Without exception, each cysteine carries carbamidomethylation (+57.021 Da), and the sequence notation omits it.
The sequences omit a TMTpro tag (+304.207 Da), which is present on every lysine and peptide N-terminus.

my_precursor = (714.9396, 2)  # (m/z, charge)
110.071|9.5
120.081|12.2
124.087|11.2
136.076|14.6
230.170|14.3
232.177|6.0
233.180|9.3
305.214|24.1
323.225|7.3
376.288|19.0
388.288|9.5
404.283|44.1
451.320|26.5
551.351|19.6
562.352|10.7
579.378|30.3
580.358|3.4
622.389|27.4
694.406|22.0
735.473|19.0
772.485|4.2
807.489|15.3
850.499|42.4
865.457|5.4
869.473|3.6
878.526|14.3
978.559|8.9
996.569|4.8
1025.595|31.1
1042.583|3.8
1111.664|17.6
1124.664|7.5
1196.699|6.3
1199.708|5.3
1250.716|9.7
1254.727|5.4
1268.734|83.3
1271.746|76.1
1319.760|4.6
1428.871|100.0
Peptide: VFALDQK (99%)
Calculated monoisotopic mass: 1427.8633 Da; Matched intensity: 59%; Backbone bonds with an ion: 6 of 6; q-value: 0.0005; Neutral mass: 1427.865 Da; Order taken from the database: none
Peak annotations: [(120.081, "imm F"), (305.214, "tag ion"), (376.288, "a1"), (404.283, "b1"), (451.320, "y1"), (551.351, "b2"), (562.352, "y2-17"), (579.378, "y2"), (622.389, "b3"), (694.406, "y3"), (735.473, "b4"), (807.489, "y4"), (850.499, "b5"), (878.526, "y5"), (978.559, "b6"), (1025.595, "y6"), (1428.871, "p")]

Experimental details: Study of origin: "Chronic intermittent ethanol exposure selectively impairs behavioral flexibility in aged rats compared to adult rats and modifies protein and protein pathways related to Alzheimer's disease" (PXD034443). The sample originates from Rattus norvegicus. The sample: material: hippocampus; time: aged (70 weeks old at start); tmt mix: ethanol gavage and water gavage rats; fraction: 14. Peptides were produced with trypsin as the protease. The instrument used was Q Exactive HF.